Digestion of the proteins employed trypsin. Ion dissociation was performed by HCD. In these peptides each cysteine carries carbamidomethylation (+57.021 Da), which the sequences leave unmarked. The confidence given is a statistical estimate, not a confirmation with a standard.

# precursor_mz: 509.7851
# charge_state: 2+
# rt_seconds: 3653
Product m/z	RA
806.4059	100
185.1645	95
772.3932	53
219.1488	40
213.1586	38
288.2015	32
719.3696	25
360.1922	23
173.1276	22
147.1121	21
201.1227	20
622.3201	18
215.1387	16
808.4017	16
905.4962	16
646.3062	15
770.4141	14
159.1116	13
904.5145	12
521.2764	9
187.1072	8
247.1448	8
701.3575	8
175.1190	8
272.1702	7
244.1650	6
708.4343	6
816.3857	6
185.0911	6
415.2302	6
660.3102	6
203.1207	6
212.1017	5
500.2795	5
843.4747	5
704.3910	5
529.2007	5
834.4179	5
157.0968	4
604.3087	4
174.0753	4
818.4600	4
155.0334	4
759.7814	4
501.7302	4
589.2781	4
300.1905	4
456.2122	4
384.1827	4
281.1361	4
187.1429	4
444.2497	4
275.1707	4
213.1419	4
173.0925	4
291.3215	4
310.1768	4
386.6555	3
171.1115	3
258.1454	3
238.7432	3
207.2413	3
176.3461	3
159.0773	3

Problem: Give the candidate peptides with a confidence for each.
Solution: LVSPTCTLK
Conf.: fairly high
Runners-up: n/a

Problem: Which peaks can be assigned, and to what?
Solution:
147.1121	y1
521.2764	y4
622.3201	y5
719.3696	y6
360.1922	y6^2
806.4059	y7
213.1586	b2
300.1905	b3
604.3087	y5-H2O
701.3575	y6-H2O
185.1645	a2
157.0968	internal SP-CO
159.1116	internal VS-CO
185.0911	internal SP
187.1072	internal VS
187.1429	internal TL-CO
215.1387	internal TL

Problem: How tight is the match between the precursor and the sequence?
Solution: Calculated m/z: 509.7837; error: +2.7 ppm.

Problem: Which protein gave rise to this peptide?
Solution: Alpha/beta hydrolase (B9G79_07130, A0A1Z3N7A8, Bdellovibrio bacteriovorus), residues 206 to 214.

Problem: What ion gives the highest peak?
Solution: m/z 806.4059 is labelled y7, which refers to the last 7 residues (SPTCTLK), charge 1+.